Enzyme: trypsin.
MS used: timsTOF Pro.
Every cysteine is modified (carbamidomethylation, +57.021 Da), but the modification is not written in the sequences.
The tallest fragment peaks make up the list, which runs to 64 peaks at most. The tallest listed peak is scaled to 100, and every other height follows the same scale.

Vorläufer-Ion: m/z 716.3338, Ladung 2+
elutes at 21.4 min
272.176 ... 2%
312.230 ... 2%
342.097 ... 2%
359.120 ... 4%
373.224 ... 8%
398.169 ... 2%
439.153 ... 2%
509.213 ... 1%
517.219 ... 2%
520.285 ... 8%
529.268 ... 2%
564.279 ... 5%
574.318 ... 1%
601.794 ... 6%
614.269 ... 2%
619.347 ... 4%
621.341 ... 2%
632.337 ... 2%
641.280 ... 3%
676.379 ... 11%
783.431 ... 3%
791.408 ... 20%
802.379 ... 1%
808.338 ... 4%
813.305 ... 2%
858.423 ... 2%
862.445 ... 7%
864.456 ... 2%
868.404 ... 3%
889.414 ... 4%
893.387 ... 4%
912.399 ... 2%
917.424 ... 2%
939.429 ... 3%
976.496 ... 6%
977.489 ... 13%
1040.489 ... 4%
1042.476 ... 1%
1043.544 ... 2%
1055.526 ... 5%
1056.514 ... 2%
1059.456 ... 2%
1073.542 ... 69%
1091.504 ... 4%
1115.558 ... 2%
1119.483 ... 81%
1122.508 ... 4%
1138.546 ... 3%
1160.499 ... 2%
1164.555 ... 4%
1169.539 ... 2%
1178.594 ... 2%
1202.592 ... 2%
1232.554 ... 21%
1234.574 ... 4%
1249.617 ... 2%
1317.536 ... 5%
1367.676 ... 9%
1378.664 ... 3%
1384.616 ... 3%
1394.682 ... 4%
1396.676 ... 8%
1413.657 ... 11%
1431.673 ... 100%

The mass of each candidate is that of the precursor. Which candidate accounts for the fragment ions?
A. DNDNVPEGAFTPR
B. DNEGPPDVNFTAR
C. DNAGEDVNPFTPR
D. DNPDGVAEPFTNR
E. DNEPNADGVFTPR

Final answer: E, DNEPNADGVFTPR.

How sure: almost certain, 99%
Interpreted peaks: 272.176 -> y2+, 342.097 -> b3-NH3+, 359.120 -> b3+, 373.224 -> y3+, 398.169 -> internal PNAD, 439.153 -> b4-NH3+, 520.285 -> y4+, 601.794 -> y11++, 619.347 -> y5+, 676.379 -> y6+, 791.408 -> y7+, 813.305 -> b8+, 862.445 -> y8+, 976.496 -> y9+, 1055.526 -> y10-H2O+, 1056.514 -> y10-NH3+, 1059.456 -> b10+, 1073.542 -> y10+, 1160.499 -> b11+, 1202.592 -> y11+